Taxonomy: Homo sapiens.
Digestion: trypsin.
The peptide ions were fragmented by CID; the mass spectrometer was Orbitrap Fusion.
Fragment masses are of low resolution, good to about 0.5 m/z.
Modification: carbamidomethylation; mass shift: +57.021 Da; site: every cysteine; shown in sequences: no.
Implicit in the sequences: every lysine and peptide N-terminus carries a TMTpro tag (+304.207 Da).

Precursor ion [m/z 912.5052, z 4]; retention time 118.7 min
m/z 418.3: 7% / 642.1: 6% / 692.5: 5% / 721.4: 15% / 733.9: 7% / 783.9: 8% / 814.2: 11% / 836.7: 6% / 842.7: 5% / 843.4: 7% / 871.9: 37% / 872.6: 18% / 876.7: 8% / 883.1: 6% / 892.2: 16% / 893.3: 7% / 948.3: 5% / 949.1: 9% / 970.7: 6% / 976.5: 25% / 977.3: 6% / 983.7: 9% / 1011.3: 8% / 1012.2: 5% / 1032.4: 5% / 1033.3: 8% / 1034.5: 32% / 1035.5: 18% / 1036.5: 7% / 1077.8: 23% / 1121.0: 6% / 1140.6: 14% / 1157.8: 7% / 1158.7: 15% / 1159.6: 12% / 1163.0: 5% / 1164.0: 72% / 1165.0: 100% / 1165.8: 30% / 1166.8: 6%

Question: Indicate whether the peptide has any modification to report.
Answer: No reportable modification.

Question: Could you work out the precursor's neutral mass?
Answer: 3645.992 Da; that is (m/z − 1.00728) times 4.

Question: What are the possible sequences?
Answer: ISTDKETNEGVLSVVKPLNYEENR
Assignment confidence: 0.99

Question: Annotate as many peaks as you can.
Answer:
y8 1034.5
y9(2+) +K 733.9
y12(2+) +SVV 876.7
y15(2+) +GVL 1011.3
y20(3+) 976.5
b4 721.4
b6(2+) +KE 642.1
b9(2+) +TNE 814.2
b10(2+) +G 842.7
b11(2+) +V 892.2
b16(3+) 871.9
b23(3+) 1158.7
y8 13C 1035.5

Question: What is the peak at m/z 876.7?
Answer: At m/z 876.7: y12(2+), corresponding to the last 12 residues (SVVKPLNYEENR), charge 2+.

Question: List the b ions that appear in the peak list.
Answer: b4, b6, b9, b10, b11, b16 and b23.

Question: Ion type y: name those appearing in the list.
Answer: y8, y9, y12, y15 and y20.